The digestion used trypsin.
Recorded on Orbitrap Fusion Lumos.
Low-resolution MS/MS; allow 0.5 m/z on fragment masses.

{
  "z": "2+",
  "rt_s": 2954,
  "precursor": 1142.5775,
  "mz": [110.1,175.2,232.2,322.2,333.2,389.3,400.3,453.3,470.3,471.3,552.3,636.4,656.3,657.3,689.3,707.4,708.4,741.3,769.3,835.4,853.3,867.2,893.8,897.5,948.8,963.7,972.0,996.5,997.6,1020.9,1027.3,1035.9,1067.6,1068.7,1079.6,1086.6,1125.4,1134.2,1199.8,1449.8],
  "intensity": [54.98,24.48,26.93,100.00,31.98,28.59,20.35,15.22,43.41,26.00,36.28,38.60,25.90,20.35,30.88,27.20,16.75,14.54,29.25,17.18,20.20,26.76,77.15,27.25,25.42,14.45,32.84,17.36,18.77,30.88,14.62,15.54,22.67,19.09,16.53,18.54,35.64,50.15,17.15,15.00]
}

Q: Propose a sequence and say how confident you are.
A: ITQGVHAQGGHMAVQLWHTGR
Estimated confidence: confident, 99%

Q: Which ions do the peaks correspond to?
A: y1 at 175.2 | y2 at 232.2 | y3 at 333.2 | y4 at 470.3 | y5 at 656.3 | y6 at 769.3 | y7 at 897.5 | y8 at 996.5 | y9 at 1067.6 | y13 at 1449.8 | y16++ at 893.8 | y19++ at 1035.9 | b4 at 400.3 | b6 at 636.4 | b7 at 707.4 | b8 at 835.4 | b11 at 1086.6 | y4-NH3 at 453.3 | b7-H2O at 689.3 | b12-H2O at 1199.8 | immonium H at 110.1 | y9 isotope at 1068.7

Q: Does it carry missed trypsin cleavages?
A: Missed sites: 0.